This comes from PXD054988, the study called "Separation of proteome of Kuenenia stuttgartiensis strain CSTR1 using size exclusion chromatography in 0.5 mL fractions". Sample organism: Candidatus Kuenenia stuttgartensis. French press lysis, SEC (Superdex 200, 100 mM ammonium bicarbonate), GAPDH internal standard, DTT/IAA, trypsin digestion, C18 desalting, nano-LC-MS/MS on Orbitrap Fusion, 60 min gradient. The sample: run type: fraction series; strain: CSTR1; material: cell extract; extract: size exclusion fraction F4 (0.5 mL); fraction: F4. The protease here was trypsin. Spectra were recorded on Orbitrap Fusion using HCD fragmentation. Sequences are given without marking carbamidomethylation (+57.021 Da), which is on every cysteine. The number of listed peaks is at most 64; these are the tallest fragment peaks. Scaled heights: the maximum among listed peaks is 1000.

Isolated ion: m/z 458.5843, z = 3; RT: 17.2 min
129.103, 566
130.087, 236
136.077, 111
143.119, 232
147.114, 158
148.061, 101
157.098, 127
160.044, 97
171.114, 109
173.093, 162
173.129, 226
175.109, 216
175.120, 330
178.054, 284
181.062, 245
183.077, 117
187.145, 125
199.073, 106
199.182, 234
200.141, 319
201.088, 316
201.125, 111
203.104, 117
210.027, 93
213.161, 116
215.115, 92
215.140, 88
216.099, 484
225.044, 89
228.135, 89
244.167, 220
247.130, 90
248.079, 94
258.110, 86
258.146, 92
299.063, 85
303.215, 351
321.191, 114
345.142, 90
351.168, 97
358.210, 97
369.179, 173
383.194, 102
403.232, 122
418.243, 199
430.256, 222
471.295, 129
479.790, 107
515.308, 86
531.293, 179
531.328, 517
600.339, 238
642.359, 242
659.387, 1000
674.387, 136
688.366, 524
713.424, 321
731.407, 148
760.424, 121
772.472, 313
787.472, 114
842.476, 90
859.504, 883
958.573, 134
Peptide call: SQEAVSIQIDRK (0.99)
Calculated monoisotopic mass: 1372.7310 Da | Intensity explained: 56% | Cleavages seen: 10 of 11 | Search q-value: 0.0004 | Organism: Kuenenia stuttgartiensis | Order not fixed by the main ion series: S1-Q2
Annotation:
m/z 147.114: y1 +K
m/z 303.215: y2 +R
m/z 418.243: y3 +D
m/z 531.328: y4 +I
m/z 659.387: y5 +Q
m/z 772.472: y6 +I
m/z 859.504: y7 +S
m/z 430.256: y7^2
m/z 958.573: y8 +V
m/z 479.790: y8^2
m/z 515.308: y9^2 +A
m/z 216.099: b2 +SQ
m/z 345.142: b3 +E
m/z 129.103: y1-H2O
m/z 130.087: y1-NH3
m/z 642.359: y5-NH3
m/z 321.191: y5-H2O^2
m/z 842.476: y7-NH3
m/z 199.073: b2-NH3
m/z 143.119: int. AV-CO
m/z 171.114: int. AV
m/z 173.093: int. EA-CO
m/z 173.129: int. SI-CO
m/z 183.077: int. EA-H2O
m/z 201.088: int. EA
m/z 201.125: int. SI
m/z 258.110: int. QE
m/z 258.146: int. AVS